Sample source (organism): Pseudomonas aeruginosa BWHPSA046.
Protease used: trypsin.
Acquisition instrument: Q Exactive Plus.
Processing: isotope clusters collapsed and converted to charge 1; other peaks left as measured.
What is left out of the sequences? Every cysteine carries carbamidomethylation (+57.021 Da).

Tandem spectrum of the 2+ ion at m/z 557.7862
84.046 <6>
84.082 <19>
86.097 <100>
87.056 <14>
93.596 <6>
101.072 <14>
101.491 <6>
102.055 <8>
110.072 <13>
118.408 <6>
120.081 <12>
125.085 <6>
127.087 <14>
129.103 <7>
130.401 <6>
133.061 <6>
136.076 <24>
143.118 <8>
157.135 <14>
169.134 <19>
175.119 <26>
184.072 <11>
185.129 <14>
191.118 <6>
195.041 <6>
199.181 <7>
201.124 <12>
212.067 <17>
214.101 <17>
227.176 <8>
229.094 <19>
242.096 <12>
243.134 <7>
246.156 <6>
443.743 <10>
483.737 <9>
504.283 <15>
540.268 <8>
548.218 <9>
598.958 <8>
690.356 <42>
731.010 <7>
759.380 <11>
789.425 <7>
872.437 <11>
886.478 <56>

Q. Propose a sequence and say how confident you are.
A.
1) NNPVWSELR	0.99

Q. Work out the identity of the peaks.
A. {"y1": 175.119, "y4": 504.283, "y5": 690.356, "y6": 789.425, "y7": 886.478, "y7 2+": 443.743, "b2": 229.094, "b2-NH3": 212.067, "a1": 87.056, "internal-EL": 243.134, "imm E-H2O": 84.046, "imm L/I": 86.097, "imm E": 102.055}

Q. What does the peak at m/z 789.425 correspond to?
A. That peak, m/z 789.425, is y6: the last 6 residues (VWSELR), charge 1+.

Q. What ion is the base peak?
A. That peak, m/z 86.097, is imm L/I: the immonium ion of leucine or isoleucine.